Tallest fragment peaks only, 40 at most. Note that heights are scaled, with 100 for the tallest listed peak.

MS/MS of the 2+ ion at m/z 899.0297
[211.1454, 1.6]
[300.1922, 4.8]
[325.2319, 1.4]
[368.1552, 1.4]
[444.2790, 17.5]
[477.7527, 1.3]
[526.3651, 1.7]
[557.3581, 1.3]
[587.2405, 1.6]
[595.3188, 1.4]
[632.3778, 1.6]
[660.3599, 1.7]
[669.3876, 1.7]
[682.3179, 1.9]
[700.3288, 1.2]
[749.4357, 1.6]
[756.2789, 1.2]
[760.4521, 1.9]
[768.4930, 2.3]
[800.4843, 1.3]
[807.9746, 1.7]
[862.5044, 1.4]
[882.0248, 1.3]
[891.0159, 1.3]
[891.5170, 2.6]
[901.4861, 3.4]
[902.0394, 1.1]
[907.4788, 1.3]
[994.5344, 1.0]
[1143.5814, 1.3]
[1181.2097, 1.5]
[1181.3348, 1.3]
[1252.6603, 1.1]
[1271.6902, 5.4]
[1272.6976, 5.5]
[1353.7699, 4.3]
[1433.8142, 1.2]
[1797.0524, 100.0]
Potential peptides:
1. SIVLLKNENQTLPISK, 0.90
Modifications: none; Calculated monoisotopic mass: 1796.0407 Da; Precursor error: +2.3 ppm; Explained intensity: 79%; Bond coverage: 6 of 15; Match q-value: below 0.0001; Protein: Periplasmic beta-glucosidase (SAMN05444388_101366, A0A1M5GDM2); Location: 384-399; Organism: Flavobacterium johnsoniae; Residues the ladder does not order: S1-V3, E8-T11, P13-K16
Annotated peaks:
300.19 b3
444.28 y4
526.37 b5
557.36 y5
749.44 y13++
768.49 b7
1143.58 y10
1271.69 y11
1272.70 y11 iso1
1353.77 b12
1433.81 b13-NH3
1797.05 parent

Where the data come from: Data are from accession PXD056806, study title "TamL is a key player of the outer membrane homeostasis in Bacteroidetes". Sampled organism(s): Flavobacterium johnsoniae. Digestion protease: trypsin. MS instrument: timsTOF Pro.